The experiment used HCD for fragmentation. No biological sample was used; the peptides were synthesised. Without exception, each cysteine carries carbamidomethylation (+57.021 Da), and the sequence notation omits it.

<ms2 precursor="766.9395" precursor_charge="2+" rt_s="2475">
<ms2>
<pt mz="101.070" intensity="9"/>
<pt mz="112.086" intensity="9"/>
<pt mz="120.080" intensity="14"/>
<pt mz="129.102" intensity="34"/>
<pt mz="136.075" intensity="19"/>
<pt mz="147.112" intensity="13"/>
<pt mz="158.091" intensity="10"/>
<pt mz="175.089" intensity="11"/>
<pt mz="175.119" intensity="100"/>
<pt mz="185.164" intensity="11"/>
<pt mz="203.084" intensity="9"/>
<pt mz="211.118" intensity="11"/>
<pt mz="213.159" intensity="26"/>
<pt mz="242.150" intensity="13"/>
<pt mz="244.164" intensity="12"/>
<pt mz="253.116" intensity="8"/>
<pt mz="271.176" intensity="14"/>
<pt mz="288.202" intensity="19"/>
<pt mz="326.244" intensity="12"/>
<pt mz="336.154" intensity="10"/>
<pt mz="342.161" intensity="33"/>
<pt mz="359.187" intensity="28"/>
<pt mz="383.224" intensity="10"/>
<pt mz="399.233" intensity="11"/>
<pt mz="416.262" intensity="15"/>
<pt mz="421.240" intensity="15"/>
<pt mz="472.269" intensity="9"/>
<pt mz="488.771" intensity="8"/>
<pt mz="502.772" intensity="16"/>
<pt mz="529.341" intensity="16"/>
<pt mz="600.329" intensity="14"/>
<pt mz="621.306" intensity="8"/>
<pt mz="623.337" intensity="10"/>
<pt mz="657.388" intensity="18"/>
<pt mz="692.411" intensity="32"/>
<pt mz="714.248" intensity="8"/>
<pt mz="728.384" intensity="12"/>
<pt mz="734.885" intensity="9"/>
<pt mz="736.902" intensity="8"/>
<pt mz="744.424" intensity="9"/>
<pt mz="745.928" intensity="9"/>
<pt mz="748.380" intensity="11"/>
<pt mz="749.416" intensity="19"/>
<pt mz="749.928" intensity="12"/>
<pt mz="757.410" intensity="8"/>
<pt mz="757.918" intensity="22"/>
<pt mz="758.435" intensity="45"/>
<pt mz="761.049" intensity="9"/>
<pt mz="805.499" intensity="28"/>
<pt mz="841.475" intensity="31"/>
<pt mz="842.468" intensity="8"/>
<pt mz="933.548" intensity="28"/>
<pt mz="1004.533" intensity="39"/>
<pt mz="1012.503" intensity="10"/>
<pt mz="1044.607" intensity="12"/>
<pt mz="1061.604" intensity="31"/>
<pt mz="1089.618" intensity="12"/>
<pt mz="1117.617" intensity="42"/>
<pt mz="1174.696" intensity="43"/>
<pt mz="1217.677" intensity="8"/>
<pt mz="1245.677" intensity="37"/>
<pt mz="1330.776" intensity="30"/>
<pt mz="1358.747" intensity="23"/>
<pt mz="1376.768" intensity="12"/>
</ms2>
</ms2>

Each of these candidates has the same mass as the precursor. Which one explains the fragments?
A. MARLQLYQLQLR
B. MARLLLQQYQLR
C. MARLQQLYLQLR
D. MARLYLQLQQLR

C
Tally of matched b and y ions: 18 for A, 13 for B, 23 for C and 13 for D.

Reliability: 99%
Peaks accounted for: imm(Q) 101.070, imm(R-NH3) 112.086, imm(Y) 136.075, y1-NH3 158.091, a2 175.089, y1 175.119, b2 203.084, int. LQ 242.150, y2-NH3 271.176, y2 288.202, b3-NH3 342.161, b3 359.187, y3-NH3 399.233, y3 416.262, b7²⁺ 421.240, b4 472.269, b8²⁺ 502.772, y4 529.341, b5 600.329, b10²⁺ 623.337, y10-NH3²⁺ 657.388, y5 692.411, b6 728.384, precursor-NH3²⁺ 758.435, y6 805.499, b7 841.475, y7 933.548, b8 1004.533, y8 1061.604, a9 1089.618, b9 1117.617, y9 1174.696, a10 1217.677, b10 1245.677, y10 1330.776, b11 1358.747